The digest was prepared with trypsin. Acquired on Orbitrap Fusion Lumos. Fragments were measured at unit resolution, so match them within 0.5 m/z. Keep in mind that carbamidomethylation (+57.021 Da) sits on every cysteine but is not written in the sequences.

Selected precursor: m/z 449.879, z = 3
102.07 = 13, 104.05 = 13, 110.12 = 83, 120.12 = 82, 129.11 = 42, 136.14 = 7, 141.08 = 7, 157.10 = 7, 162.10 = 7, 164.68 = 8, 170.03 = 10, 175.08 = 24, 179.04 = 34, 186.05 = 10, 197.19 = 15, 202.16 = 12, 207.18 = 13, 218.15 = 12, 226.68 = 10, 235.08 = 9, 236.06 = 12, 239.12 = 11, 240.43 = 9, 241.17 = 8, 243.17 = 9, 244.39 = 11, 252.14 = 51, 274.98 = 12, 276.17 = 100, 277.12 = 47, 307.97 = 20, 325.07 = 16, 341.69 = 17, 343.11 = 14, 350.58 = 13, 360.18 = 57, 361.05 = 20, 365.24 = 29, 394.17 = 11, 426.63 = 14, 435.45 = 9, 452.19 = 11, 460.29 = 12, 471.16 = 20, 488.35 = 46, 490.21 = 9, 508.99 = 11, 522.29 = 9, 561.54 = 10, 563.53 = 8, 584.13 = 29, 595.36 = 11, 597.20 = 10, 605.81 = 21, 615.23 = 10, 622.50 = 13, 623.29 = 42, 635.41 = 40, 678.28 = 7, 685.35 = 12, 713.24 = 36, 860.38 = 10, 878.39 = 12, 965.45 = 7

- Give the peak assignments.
  immonium H	110.12
immonium F	120.12
y3	360.18
b2	252.14
y4	488.35
y5	635.41
b7	713.24
b6	584.13
y1	175.08
y11(2+)	605.81
y3+i	361.05
immonium M	104.05
y8	878.39
b4-18	452.19
b8 or y8-18	860.38
b2-17	235.08
y1-18	157.10
y9	965.45

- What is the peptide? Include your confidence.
  * HNMSGGEFQGKR - confident

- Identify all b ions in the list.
  b2, b6 and b7.

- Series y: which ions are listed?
  y1, y3, y4, y5, y8, y9 and y11.

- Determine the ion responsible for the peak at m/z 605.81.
  The signal at m/z 605.81 is annotated y11(2+): the last 11 residues (NMSGGEFQGKR), charge 2+.

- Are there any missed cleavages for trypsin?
  missed=1; after K11.